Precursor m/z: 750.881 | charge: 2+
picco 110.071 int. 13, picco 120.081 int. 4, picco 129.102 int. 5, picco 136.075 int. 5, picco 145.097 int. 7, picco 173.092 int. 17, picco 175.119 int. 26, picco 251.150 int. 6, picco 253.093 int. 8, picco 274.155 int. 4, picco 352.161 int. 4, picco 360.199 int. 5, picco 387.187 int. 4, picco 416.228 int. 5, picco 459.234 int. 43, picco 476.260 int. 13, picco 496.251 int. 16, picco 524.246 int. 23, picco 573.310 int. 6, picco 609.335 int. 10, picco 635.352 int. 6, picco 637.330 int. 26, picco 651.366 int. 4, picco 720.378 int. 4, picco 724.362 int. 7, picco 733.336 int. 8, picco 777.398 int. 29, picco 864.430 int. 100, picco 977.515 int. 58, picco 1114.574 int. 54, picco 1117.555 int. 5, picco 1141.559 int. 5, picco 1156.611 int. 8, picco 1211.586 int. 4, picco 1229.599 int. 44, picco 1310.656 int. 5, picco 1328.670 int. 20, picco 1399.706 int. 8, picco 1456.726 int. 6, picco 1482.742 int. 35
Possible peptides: {"TAVDHLSGFNVANR": "confident"}
Theoretical neutral mass: 1499.7481 Da; Intensity explained: 78%; Backbone bonds with an ion: 11 of 13; Source protein: Splicing factor 3B subunit 6-like protein (LOC104217821, A0A1U7VNC5); Position in protein: 72-85
Peak identities: imm. H at 110.071 | imm. F at 120.081 | a2 at 145.097 | b2 at 173.092 | y1 at 175.119 | int(HL) at 251.150 | int(DH) at 253.093 | int(VDH) at 352.161 | y3 at 360.199 | b4 at 387.187 | a5 at 496.251 | b5 at 524.246 | y5 at 573.310 | a6 at 609.335 | b6 at 637.330 | y6 at 720.378 | b7 at 724.362 | y7 at 777.398 | y8 at 864.430 | y9 at 977.515 | y10 at 1114.574 | b11 at 1141.559 | y11-H2O at 1211.586 | y11 at 1229.599 | y12-H2O at 1310.656 | y12 at 1328.670 | y13 at 1399.706

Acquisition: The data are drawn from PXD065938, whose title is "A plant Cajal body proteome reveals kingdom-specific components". The sample was taken from Nicotiana benthamiana. Recorded for this sample: material: leaf nuclear fractions and isolated Cajal bodies; extract: fluorescence-activated sorted nuclei and particles, crosslink reversed; method: label-free, Orbitrap Exploris 480, top20 HCD; pooled peak list. Digested with trypsin. Note that fragments of known charge are reported as if singly charged.